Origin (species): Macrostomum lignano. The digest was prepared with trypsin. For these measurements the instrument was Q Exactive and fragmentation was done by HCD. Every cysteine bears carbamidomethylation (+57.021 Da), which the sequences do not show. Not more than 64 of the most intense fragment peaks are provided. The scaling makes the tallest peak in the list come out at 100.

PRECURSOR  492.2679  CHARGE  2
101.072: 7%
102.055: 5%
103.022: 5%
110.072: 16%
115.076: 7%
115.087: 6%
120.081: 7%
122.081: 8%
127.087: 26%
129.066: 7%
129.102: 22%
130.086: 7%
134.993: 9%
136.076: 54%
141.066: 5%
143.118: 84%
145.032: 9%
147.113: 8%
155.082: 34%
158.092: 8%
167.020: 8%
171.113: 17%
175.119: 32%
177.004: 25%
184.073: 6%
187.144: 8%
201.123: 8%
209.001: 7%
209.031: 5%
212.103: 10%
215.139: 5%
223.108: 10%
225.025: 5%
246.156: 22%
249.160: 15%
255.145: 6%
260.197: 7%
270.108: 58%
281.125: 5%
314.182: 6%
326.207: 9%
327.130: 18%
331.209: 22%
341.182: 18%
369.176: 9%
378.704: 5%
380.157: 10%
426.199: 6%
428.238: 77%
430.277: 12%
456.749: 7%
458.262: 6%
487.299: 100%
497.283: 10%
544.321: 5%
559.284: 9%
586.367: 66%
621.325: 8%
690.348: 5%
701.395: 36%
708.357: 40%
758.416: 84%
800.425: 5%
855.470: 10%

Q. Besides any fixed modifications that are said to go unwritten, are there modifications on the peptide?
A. No, there is none to report.

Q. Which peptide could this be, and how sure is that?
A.
#1 AGPGDVGVGVR | 99%

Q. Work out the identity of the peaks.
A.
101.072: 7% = a2+
102.055: 5% = ?
103.022: 5% = ?
110.072: 16% = ?
115.076: 7% = ?
115.087: 6% = ?
120.081: 7% = ?
122.081: 8% = ?
127.087: 26% = int. GP-CO
129.066: 7% = b2+
129.102: 22% = ?
130.086: 7% = ?
134.993: 9% = ?
136.076: 54% = ?
141.066: 5% = ?
143.118: 84% = ?
145.032: 9% = ?
147.113: 8% = ?
155.082: 34% = int. GP
158.092: 8% = y1-NH3+
167.020: 8% = ?
171.113: 17% = ?
175.119: 32% = y1+
177.004: 25% = ?
184.073: 6% = ?
187.144: 8% = ?
201.123: 8% = ?
209.001: 7% = ?
209.031: 5% = ?
212.103: 10% = int. GPG
215.139: 5% = ?
223.108: 10% = ?
225.025: 5% = ?
246.156: 22% = ?
249.160: 15% = ?
255.145: 6% = ?
260.197: 7% = ?
270.108: 58% = int. PGD
281.125: 5% = ?
314.182: 6% = y3-NH3+
326.207: 9% = ?
327.130: 18% = int. GPGD
331.209: 22% = y3+
341.182: 18% = ?
369.176: 9% = int. PGDV
378.704: 5% = ?
380.157: 10% = b5-H2O+
426.199: 6% = int. PGDVG
428.238: 77% = y9++
430.277: 12% = y4+
456.749: 7% = y10++
458.262: 6% = ?
487.299: 100% = y5+
497.283: 10% = ?
544.321: 5% = ?
559.284: 9% = ?
586.367: 66% = y6+
621.325: 8% = ?
690.348: 5% = ?
701.395: 36% = y7+
708.357: 40% = ?
758.416: 84% = y8+
800.425: 5% = ?
855.470: 10% = y9+

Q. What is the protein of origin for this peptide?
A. Calponin-homology (CH) domain-containing protein (BOX15_Mlig032423g3, A0A267FWX4), residues 800 to 810 (shared; other genes: 5).